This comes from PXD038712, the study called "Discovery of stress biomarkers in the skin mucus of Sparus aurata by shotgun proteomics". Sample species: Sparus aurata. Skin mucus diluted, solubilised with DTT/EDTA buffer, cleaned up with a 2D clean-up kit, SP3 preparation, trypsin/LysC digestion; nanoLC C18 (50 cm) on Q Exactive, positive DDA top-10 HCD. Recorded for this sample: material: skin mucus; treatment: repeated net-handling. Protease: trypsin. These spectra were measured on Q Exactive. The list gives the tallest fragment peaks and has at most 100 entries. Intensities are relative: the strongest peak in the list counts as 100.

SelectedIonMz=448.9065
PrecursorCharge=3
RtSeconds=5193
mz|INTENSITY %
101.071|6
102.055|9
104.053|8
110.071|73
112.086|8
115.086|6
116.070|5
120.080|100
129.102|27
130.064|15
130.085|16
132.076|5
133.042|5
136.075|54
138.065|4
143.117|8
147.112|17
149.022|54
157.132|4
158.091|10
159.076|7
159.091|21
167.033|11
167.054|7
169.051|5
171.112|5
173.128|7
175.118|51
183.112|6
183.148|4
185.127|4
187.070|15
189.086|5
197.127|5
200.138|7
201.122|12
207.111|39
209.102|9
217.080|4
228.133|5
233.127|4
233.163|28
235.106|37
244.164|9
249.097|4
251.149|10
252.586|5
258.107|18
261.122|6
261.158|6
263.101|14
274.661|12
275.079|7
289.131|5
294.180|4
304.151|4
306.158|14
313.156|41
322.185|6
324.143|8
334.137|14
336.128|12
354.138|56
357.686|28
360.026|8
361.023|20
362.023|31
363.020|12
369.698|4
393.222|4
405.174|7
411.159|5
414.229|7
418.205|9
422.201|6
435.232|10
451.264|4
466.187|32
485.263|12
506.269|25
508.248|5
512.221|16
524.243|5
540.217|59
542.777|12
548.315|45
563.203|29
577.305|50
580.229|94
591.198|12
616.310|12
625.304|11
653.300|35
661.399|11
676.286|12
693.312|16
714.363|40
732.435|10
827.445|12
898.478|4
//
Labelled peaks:
* 175.118 = y1
* 435.232 = y3
* 506.269 = y4
* 577.305 = y5
* 714.363 = y6
* 357.686 = y6++
* 827.445 = y7
* 414.229 = y7++
* 898.478 = y8
* 485.263 = y9++
* 542.777 = y10++
* 616.310 = y11++
* 261.158 = b2
* 158.091 = y1-NH3
* 418.205 = y3-NH3
* 233.163 = a2
* 258.107 = int(DAA)
* 322.185 = int(ALH)
* 334.137 = int(FDA)
* 393.222 = int(AALH)
* 405.174 = int(FDAA)
* 110.071 = immonium H
* 112.086 = immonium R-NH3
* 120.080 = immonium F
* 136.075 = immonium Y
Plausible peptides:
1) IFDAALHAAPYR, very high, 99%
Elemental formula: C63H93N17O16; Intensity explained: 35%; Backbone bonds with an ion: 10 of 11; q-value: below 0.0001; Protein: Glycolipid transfer protein b (LOC115592749, A0A671XTK3); Protein positions: 147-158; Protein's organism: Sparus aurata
Looks chimeric with: SEHWIINC(cam)MR/3 at m/z 449.21, with b2 217.080, y2 306.158, b3 354.138, y3 466.187, b4 540.217, y4 580.229, b5 653.300, y5 693.312